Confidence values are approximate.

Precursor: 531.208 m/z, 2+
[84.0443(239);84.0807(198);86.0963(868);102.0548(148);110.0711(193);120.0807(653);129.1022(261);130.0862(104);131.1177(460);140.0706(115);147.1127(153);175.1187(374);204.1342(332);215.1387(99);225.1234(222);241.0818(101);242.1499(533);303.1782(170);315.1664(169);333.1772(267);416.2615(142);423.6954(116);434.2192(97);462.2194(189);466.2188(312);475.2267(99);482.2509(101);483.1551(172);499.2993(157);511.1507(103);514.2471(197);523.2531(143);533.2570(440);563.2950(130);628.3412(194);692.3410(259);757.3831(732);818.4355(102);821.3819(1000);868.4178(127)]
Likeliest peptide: ETC[+47.9847]FAEEGK, probability 0.85
PTMs: trioxidation on C3
Calculated monoisotopic mass: 1060.4019 Da
Intensity explained: 31%
Backbone bonds with an ion: 5 of 8
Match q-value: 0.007
Protein: Albumin (ALB, P02768)
Protein positions: 589-597
Stretches of unproven order: E1-F4
Annotation:
84.0443 Imm-E-H2O
84.0807 Imm-K-NH3
102.0548 a1
120.0807 Imm-F
129.1022 y1-H2O
130.0862 y1-NH3
147.1127 y1
204.1342 y2
315.1664 y3-H2O
333.1772 y3
462.2194 y4
511.1507 b4-H2O
533.2570 y5

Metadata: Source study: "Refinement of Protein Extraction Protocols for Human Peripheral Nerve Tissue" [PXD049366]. The sample was prepared from Homo sapiens. Recorded for this sample: material: sural nerve tissue, fresh frozen; extract: RIPA buffer then 8 M urea, Bullet Blender; dose: 4700 µg tissue. The protein sample was treated with trypsin for digestion. Data were collected with HCD fragmentation on Orbitrap Eclipse.